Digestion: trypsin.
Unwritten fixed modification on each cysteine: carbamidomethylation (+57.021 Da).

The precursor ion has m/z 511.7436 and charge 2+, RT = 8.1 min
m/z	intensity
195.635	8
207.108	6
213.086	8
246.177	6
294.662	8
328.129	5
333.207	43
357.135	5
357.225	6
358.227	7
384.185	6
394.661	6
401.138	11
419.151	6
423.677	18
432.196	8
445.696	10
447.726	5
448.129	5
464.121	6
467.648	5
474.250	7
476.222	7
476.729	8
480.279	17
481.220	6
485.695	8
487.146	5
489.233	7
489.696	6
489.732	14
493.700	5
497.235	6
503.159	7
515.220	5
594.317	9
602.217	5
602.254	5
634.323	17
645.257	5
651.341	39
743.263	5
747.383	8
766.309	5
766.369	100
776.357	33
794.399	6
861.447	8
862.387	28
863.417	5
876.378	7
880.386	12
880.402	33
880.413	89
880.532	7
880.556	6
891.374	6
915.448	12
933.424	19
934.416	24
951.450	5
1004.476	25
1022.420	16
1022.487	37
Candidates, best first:
#1 AANDGNFSVK, 99%
Chemical formula: C43H67N13O16; Calculated monoisotopic mass: 1021.4829 Da; Mass error: -10.0 ppm; Backbone bonds with an ion: 9 of 9; Termini: one end was not made by the enzyme
Identified fragments: 246.177 y2, 333.207 y3, 480.279 y4, 594.317 y5, 651.341 y6, 766.369 y7, 880.413 y8, 951.450 y9, 476.222 y9^2, 876.378 b9, 634.323 y6-NH3, 862.387 y8-H2O, 432.196 y8-NH3^2, 933.424 y9-H2O, 934.416 y9-NH3, 1022.487 p, 401.138 int NDGN